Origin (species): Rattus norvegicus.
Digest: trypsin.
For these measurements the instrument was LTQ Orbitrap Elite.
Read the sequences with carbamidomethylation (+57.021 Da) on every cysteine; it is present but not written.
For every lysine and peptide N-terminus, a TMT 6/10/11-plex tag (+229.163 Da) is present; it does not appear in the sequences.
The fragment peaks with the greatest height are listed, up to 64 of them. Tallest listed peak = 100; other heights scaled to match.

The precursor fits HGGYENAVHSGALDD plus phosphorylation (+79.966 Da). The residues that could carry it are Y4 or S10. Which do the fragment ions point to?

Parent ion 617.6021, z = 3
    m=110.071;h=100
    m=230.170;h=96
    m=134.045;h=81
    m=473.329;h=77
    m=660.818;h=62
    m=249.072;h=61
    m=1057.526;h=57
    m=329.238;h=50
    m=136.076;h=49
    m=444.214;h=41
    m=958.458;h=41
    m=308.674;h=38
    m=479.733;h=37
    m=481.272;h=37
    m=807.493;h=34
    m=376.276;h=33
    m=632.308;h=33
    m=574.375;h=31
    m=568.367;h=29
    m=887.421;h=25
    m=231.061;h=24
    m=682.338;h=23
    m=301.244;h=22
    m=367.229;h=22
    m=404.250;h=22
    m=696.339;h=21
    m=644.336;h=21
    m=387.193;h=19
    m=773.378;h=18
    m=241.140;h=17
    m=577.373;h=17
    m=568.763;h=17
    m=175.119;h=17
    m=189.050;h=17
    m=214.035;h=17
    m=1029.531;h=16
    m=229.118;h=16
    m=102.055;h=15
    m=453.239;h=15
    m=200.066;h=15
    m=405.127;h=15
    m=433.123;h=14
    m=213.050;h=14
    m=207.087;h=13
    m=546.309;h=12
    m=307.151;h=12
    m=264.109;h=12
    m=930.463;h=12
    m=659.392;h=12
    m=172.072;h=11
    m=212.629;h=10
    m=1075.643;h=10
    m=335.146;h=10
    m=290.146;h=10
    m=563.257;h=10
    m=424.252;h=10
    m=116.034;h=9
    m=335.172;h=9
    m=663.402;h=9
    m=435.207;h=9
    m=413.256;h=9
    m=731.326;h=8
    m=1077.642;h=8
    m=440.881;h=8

Ion(s) b6^2 at 444.214, b7 at 958.458 and b8 at 1057.526: match for S10, no match for Y4. The site is S10, that is, HGGYENAVHS(ph)GALDD.

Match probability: 99%
Interpreted peaks: 102.055 immonium E, 110.071 immonium H, 116.034 y1-H2O, 134.045 y1, 136.076 immonium Y, 212.629 b2^2, 229.118 internal LD, 230.170 whole tag, 231.061 y2-H2O, 241.140 b3^2, 249.072 y2, 367.229 b1, 387.193 b5^2, 424.252 b2, 433.123 internal HS(ph)GA, 435.207 b6-H2O^2, 444.214 b6^2, 479.733 b7^2, 481.272 b3, 632.308 b10-H3PO4^2, 644.336 b4, 660.818 b11-H3PO4^2, 696.339 b12-H3PO4^2, 773.378 b5, 887.421 b6, 930.463 a7, 958.458 b7, 1029.531 a8, 1057.526 b8